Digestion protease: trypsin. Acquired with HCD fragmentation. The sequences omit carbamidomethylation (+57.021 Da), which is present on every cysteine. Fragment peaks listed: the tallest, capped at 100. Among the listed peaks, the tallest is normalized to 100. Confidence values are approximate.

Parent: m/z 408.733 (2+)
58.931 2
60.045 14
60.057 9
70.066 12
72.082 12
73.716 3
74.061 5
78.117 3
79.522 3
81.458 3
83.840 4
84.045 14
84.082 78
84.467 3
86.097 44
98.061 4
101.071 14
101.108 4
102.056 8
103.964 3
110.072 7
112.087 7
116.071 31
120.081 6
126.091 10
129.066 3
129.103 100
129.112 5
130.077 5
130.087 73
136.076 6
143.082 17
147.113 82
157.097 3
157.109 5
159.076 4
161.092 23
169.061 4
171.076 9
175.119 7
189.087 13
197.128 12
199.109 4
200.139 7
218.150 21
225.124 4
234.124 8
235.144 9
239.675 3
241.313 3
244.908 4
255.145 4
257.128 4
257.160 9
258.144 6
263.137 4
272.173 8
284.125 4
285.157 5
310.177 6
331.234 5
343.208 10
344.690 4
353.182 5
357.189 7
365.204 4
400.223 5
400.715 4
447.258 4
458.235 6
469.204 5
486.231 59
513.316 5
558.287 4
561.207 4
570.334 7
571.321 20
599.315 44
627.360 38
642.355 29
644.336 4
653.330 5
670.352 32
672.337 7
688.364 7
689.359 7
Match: REAELAK
Chance of being right: 0.60
Precursor neutral mass: 815.451 Da
Matched peaks: 84.045 -> imm E-H2O | 84.082 -> imm K-NH3 | 86.097 -> imm L/I | 101.108 -> imm K | 102.056 -> imm E | 112.087 -> imm R-NH3 | 129.103 -> y1-H2O | 129.112 -> a1 | 130.087 -> y1-NH3 | 147.113 -> y1 | 200.139 -> y2-H2O | 218.150 -> y2 | 331.234 -> y3 | 357.189 -> b3 | 400.223 -> precursor-NH3++ | 458.235 -> a4 | 469.204 -> b4-NH3 | 486.231 -> b4 | 571.321 -> a5 | 599.315 -> b5 | 642.355 -> a6 | 653.330 -> b6-NH3 | 670.352 -> b6